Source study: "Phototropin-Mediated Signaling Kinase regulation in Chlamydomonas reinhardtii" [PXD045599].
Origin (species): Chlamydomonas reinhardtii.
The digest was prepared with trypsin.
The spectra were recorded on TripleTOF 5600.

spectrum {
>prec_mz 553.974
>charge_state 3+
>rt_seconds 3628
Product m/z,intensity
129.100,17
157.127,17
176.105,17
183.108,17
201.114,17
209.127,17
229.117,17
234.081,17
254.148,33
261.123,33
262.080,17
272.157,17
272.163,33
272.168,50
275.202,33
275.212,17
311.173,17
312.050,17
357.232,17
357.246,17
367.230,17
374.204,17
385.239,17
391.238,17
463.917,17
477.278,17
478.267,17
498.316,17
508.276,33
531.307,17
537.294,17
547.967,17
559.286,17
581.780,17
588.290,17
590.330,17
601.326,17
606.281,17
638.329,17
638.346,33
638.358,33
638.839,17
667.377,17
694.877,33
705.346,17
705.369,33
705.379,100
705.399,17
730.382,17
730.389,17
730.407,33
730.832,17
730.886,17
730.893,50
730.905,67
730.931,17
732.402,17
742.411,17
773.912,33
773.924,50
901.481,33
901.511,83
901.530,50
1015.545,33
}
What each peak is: 275.212 [y(2)+], 705.379 [y(6)+], 901.511 [y(8)+], 1015.545 [y(9)+], 508.276 [y(9)++], 638.329 [y(11)++], 694.877 [y(12)++], 730.389 [y(13)++], 773.912 [y(14)++], 272.163 [b(3)+], 385.239 [b(4)+], 588.290 [y(5)-H2O+], 254.148 [b(3)-H2O+], 367.230 [b(4)-H2O+], 547.967 [p-H2O+++], 311.173 [internal-NPV], 730.886 [y(13)++ iso1]
Putative peptide: LSALIM[+15.9949]NPVVESDKK
Probability: 0.99
Could also be: none close
Mods: oxidation on M6 | Cleavages seen: 8 of 14 | Protein: ATP synthase delta chain, chloroplastic (ATPD, Q42687) | Position in protein: 76-90 | Protein's organism: Chlamydomonas reinhardtii | Neutral mass: 1658.900 Da